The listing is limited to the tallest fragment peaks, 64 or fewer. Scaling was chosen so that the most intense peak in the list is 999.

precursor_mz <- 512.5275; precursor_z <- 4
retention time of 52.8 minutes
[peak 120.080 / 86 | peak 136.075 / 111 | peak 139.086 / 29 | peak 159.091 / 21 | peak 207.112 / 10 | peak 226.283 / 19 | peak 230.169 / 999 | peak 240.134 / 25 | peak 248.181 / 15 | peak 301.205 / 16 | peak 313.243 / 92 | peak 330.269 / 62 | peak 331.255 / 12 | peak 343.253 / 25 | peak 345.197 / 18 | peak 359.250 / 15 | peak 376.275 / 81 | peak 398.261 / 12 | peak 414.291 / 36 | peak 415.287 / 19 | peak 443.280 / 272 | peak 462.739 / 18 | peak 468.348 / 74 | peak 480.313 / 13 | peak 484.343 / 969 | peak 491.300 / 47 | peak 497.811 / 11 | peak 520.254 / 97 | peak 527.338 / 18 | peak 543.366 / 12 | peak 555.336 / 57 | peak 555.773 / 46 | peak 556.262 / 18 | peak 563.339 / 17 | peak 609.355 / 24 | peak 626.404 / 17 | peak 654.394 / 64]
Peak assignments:
ion	m/z
immonium Y	136.075
immonium W	159.091
intact tag	230.169
b1	343.253
y1-NH3	359.250
y1	376.275
b5²⁺	462.739
b2	480.313
y2	491.300
b6²⁺	520.254
b7²⁺	555.773
b3	609.355
Rank 1: (tmt)-LHEWEDALVAYDK(tmt)
Reliability: 90%
Other contenders: n/a
Calculated mass: 2046.0828 Da | Mass error: -0.9 ppm | Bond coverage: 8 of 12 | Protein match: Serine/threonine-protein kinase mTOR (MTOR, P42345) | Taxon: Homo sapiens | Neutral mass: 2046.081 Da | Stretches of unproven order: W4-E5, L8-Y11

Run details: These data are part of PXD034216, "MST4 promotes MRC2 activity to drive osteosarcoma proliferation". The sample under study is from Homo sapiens. Conditions of this sample: strain: SaOS-2; material: osteosarcoma cells; tmt mix: MST4 overexpression and empty vector control, three replicates each. The enzyme used for digestion was trypsin. The peptide ions were fragmented by HCD; the mass spectrometer was Orbitrap Fusion.